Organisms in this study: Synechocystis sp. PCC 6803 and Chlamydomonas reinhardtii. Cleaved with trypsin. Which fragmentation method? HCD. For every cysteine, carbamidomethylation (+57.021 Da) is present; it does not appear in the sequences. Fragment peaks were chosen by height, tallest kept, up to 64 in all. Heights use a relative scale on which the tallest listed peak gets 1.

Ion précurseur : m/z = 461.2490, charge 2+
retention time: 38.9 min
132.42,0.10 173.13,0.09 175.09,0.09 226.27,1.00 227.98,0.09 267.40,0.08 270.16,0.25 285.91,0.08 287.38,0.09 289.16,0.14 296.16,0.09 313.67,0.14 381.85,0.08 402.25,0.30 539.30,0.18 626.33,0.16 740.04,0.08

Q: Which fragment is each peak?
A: 289.16 y2+ | 402.25 y3+ | 539.30 y4+ | 270.16 y4++ | 626.33 y5+ | 313.67 y5++ | 296.16 b3+

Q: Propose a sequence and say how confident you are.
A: [Gln->pyro-Glu]-QALSHLNR (secure)

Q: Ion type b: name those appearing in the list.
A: b3.

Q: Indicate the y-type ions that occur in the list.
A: y2, y3, y4 and y5.